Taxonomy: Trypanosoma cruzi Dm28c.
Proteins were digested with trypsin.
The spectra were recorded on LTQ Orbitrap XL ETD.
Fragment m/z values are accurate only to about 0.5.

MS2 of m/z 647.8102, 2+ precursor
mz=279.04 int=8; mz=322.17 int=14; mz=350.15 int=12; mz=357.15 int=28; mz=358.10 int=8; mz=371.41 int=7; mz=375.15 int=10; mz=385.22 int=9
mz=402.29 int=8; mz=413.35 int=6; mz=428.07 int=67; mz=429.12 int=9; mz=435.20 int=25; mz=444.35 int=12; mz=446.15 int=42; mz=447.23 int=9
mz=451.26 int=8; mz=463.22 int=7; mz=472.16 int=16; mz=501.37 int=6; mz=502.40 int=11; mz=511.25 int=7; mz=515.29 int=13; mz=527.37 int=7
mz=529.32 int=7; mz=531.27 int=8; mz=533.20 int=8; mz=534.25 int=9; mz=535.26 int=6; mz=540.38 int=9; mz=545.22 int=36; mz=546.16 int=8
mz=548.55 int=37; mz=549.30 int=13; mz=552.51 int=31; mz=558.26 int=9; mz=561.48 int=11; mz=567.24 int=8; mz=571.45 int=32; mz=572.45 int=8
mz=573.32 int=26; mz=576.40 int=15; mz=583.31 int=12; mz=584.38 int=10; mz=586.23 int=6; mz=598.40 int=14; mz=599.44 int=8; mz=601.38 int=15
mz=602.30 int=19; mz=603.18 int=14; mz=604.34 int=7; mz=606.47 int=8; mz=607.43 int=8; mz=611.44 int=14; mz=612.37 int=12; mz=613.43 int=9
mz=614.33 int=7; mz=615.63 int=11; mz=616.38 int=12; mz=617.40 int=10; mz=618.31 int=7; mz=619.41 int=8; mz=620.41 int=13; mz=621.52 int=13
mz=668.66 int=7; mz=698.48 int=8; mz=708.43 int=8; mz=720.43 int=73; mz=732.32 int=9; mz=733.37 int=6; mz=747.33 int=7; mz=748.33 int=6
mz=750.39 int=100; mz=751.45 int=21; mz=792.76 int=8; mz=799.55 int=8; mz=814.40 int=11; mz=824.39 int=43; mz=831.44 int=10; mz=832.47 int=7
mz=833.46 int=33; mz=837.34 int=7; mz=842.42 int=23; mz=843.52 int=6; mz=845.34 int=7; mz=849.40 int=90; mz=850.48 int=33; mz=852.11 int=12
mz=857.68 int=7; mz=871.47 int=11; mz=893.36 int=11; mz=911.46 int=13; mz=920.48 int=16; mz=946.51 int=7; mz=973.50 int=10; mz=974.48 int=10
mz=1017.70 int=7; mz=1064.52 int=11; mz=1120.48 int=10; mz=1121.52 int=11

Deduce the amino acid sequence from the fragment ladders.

The precursor ion at m/z 647.8102 carries charge 2+, so its neutral mass is 1293.606 Da.

Reading from the C-terminal end, the y series starts at water plus a proton (19.018):
y2 322.17: +303.15 = a gap consistent with F + R, or M(+15.99) + R
y3 435.20: +113.03 = L/I
y? 750.39: +315.19 = a gap consistent with E + W
y? 849.40: +99.01 = V
y? 920.48: +71.08 = A
y? 1121.52: +201.04 = a gap consistent with N + S
Taking the last y ion from MH+ leaves 173.09 = a gap that this step does not resolve

Take a proton (1.007) as the start and read the b series from the N-terminus:
b? 375.15: +374.14 = a gap that this step does not resolve
b? 446.15: +71.00 = A
b? 545.22: +99.07 = V
b? 747.33: +202.11 = a gap consistent with A + M, or D + S, or T + T
b? 973.50: +226.17 = a gap consistent with E + P, or L/I + L/I
b? 1120.48: +146.98 = a mass that would fit F, or M(+15.99)
Step from the final b ion to the whole peptide (MH+ - H2O): 156.12 = R

Between the cleavages of b 747.33 and y 435.20, by the precursor mass: 113.09 = L/I

From these steps alone: {173.09}{201.04}AV{202.11}LL{146.98}R. Read L as L or I.

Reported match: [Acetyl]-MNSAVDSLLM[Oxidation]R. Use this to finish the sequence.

173.09 = [Acetyl]-M (calculated 173.051)
201.04 = NS (calculated 201.075)
202.11 = DS (calculated 202.059)
146.98 = M[Oxidation] (calculated 147.035)
The peptide's calculated mass is 1293.606 Da.

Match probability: 0.99
Explained peaks: 322.17: y2+; 435.20: y3+; 750.39: y6+; 849.40: y7+; 920.48: y8+; 1121.52: y10+; 561.48: y10++; 375.15: b3+; 446.15: b4+; 545.22: b5+; 747.33: b7+; 973.50: b9+; 1120.48: b10+; 531.27: y4-NH3+; 732.32: y6-H2O+; 831.44: y7-H2O+; 357.15: b3-H2O+; 428.07: b4-H2O+; 842.42: b8-H2O+; 447.23: b4+ 13C; 546.16: b5+ 13C; 751.45: y6+ 13C; 843.52: b8-H2O+ 13C; 850.48: y7+ 13C